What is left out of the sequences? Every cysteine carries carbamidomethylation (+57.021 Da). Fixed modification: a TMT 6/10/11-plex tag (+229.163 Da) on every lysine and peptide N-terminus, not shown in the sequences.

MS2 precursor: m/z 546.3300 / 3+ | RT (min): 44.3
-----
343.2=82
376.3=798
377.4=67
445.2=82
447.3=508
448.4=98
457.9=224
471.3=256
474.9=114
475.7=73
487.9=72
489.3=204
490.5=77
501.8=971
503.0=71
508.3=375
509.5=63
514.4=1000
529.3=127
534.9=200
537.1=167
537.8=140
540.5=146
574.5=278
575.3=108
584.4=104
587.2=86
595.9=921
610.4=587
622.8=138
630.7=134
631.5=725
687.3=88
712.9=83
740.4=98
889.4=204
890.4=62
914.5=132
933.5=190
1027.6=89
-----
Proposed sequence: IGASEINLYAK (confidence 0.99)
Modified residues: only the fixed ones; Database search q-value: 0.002; From protein: NAD(P)H-flavin reductase (fre, P0AEN3); Termini: one end was not made by the enzyme; Order not shown by the fragments: G2-A3, S4-E5, I6-N7
Annotated peaks: b1 = 343.2 | y1 = 376.3 | y1+i = 377.4 | y2 = 447.3 | y2+i = 448.4 | b7(2+) = 457.9 | b3 = 471.3 | b8(2+) = 514.4 | b9(2+) = 595.9 | y3 = 610.4 | b10(2+) = 631.5 | b5 = 687.3 | b7 = 914.5 | b8 = 1027.6

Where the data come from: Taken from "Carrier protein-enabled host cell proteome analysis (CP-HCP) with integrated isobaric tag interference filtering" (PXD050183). The sample derives from Escherichia coli. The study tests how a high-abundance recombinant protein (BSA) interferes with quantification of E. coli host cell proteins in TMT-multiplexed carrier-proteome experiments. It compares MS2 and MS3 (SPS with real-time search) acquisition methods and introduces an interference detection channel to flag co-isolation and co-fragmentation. The sample: strain: DH5-alpha; material: cell lysate digest; medium: LB broth. Digest: trypsin. Spectra from Orbitrap Fusion, fragmentation method CID. MS2 resolution: low (0.5 m/z tolerance).